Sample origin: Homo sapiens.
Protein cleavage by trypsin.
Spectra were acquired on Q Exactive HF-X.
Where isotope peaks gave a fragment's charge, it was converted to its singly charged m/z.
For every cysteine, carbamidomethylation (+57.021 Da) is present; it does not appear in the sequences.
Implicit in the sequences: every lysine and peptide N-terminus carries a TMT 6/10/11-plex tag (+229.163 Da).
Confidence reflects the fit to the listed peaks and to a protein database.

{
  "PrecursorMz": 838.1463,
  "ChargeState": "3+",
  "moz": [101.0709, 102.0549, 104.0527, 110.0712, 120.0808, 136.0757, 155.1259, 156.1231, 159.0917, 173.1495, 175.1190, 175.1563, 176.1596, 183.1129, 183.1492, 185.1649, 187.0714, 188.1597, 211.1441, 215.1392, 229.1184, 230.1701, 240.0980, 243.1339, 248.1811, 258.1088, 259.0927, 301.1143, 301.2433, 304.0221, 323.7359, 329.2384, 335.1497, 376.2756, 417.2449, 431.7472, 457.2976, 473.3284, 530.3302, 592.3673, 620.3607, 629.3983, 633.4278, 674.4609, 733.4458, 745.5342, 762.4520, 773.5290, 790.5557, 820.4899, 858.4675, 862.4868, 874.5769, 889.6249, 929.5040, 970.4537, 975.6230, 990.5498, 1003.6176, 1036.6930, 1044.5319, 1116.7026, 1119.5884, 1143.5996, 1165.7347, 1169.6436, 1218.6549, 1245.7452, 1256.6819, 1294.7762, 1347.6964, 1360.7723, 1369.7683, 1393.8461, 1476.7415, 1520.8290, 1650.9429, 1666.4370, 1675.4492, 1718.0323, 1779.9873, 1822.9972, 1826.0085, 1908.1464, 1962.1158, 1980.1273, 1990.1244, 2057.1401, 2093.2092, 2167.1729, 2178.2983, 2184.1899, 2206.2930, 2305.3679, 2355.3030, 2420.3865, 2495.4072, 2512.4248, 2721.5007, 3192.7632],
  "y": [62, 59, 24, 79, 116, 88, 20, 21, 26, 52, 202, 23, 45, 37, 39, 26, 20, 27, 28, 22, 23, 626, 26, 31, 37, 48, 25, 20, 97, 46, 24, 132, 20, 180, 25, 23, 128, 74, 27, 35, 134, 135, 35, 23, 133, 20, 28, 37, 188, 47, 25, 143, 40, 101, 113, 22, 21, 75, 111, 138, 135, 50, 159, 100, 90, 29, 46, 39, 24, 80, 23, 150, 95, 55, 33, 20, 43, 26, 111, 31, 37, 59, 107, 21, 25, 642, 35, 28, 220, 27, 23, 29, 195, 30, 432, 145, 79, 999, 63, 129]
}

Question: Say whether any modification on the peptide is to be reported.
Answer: No, nothing to report.

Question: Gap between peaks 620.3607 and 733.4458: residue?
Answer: The residue matching the gap of 113.0851 is leucine or isoleucine (L/I), residue mass 113.0841.

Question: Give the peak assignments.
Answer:
101.0709	Q immonium
102.0549	E immonium
120.0808	F immonium
136.0757	Y immonium
230.1701	whole tag
301.2433	a1
329.2384	b1
376.2756	y1
457.2976	b2
592.3673	a3
620.3607	b3
733.4458	b4
773.5290	y3-NH3
790.5557	y3
862.4868	b5
889.6249	y4
990.5498	b6
1036.6930	y5
1119.5884	b7
1165.7347	y6
1218.6549	b8
1294.7762	y7
1347.6964	b9
1393.8461	y8
1476.7415	b10
1650.9429	y10
1779.9873	y11
2167.1729	y14-NH3
2184.1899	y14
2512.4248	p

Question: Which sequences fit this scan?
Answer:
- VQYLEQEVEEFVGKK | 99%